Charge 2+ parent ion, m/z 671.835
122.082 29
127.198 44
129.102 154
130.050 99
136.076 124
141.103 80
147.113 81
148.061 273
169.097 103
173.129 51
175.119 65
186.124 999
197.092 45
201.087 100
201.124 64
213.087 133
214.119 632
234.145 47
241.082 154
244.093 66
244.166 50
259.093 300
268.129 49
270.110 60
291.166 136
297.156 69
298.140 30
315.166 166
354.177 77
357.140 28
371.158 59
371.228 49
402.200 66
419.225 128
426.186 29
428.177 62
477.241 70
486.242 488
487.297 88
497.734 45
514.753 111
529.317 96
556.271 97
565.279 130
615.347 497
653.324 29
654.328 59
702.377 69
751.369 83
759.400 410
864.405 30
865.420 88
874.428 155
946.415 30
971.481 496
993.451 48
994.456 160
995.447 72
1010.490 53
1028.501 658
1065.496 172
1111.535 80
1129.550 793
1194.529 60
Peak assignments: 147.113 [y1 +K], 234.145 [y2 +S], 291.166 [y3 +G], 419.225 [y4 +Q], 615.347 [y6 +PV], 702.377 [y7 +S], 759.400 [y8 +G], 874.428 [y9 +D], 971.481 [y10 +P], 486.242 [y10^2], 1028.501 [y11 +G], 514.753 [y11^2], 1129.550 [y12 +T], 565.279 [y12^2], 214.119 [b2 +NV], 315.166 [b3 +T], 129.102 [y1-H2O], 402.200 [y4-NH3], 477.241 [y10-H2O^2], 1010.490 [y11-H2O], 1111.535 [y12-H2O], 556.271 [y12-H2O^2], 197.092 [b2-NH3], 297.156 [b3-H2O], 298.140 [b3-NH3], 354.177 [b4-H2O], 186.124 [a2], 173.129 [VT-CO internal], 201.124 [VT internal], 213.087 [PD internal], 270.110 [GPD internal], 357.140 [PDGS internal], 371.158 [TGPD internal]
Top hit: NVTGPDGSPVQGSK (prob. 0.99)
Modifications: none | Elemental formula: C55H91N17O22 | Calculated mass: 1341.6525 Da | Bond coverage: 11 of 13 | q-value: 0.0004 | Protein: Y-box factor-like (AWC38_SpisGene9075, A0A2B4SCG8) | Neutral mass: 1341.655 Da | Specificity: one end was not made by the enzyme | Stretches of unproven order: N1-V2, P9-V10

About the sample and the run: Enzyme: trypsin. MS/MS fragmentation: HCD.